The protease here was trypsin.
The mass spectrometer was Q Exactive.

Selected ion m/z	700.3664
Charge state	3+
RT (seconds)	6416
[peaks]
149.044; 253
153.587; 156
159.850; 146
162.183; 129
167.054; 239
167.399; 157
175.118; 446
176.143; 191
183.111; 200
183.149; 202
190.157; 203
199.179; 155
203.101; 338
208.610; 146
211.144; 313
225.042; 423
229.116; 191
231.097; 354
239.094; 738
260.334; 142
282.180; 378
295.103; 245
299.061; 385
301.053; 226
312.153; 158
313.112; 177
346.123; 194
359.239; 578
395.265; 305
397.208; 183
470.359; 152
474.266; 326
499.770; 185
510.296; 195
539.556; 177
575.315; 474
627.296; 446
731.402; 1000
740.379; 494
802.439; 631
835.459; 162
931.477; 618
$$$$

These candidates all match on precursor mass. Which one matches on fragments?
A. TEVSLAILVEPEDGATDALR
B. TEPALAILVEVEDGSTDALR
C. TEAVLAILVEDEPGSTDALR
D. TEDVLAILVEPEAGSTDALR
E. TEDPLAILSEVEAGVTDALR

E (TEDPLAILSEVEAGVTDALR). Compare the matched b and y ions: 5 for A, 5 for B, 5 for C, 6 for D and 11 for E.

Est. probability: 99%
Fragment annotation: 175.118 -> y1, 183.149 -> internal-PL-CO, 203.101 -> a2, 211.144 -> internal-PL, 229.116 -> internal-EV, 231.097 -> b2, 282.180 -> internal-PLA, 346.123 -> b3, 359.239 -> y3, 395.265 -> internal-PLAI, 397.208 -> internal-DPLA, 474.266 -> y4, 575.315 -> y5, 627.296 -> b6, 731.402 -> y7, 740.379 -> b7, 802.439 -> y8, 835.459 -> b8-H2O, 931.477 -> y9